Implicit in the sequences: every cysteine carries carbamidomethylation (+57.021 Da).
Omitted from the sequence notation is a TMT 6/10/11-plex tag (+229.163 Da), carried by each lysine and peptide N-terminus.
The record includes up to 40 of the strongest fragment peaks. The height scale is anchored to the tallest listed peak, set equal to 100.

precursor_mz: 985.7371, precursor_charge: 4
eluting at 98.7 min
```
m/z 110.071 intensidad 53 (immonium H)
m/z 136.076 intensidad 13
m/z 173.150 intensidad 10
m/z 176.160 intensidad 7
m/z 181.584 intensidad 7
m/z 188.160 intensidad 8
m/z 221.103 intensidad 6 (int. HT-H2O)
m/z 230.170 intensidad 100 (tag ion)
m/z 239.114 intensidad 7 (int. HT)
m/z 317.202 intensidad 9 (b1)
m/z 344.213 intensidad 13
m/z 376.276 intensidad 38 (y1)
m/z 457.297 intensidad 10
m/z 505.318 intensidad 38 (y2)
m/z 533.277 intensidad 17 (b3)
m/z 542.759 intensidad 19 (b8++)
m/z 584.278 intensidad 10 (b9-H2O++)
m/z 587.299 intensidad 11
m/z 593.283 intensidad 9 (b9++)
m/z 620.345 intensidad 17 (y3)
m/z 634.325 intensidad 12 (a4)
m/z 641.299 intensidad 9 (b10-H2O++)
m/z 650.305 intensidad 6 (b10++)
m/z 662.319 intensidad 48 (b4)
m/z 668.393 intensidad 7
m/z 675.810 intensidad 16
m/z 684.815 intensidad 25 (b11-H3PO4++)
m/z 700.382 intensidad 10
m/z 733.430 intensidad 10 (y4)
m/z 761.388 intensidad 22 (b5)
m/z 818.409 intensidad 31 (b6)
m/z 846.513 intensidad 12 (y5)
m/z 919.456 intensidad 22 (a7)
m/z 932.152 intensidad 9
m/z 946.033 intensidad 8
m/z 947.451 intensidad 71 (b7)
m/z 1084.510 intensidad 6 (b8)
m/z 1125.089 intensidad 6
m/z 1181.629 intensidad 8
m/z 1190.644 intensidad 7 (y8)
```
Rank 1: SSEEVGEHTNS[Phospho]IINEDINKDQTDIIDEK
Estimated probability: 75%
Lower-ranked matches: SSEEVGEHT[Phospho]NSIINEDINKDQTDIIDEK, probability 25%
From protein: RNA-binding protein, putative (PF3D7_1004400, Q8IJZ3) | Protein's organism: Plasmodium falciparum | Neutral mass: 3938.919 Da

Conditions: Sample species: Plasmodium falciparum 3D7. Conditions of this sample: strain: 3D7 DiCre PP7-HA:loxP; material: schizonts (saponin-lysed parasite pellet); medium: RPMI 1640 with Albumax II in human erythrocytes; extract: SMOAC phosphopeptide enrichment, basic reversed-phase fractionation; tmt channels: vehicle (DMSO) vs rapamycin-induced PP7 disruption, 5 each; fraction: fraction 4. Digestion enzyme: trypsin. Data were collected with HCD fragmentation on Orbitrap Eclipse.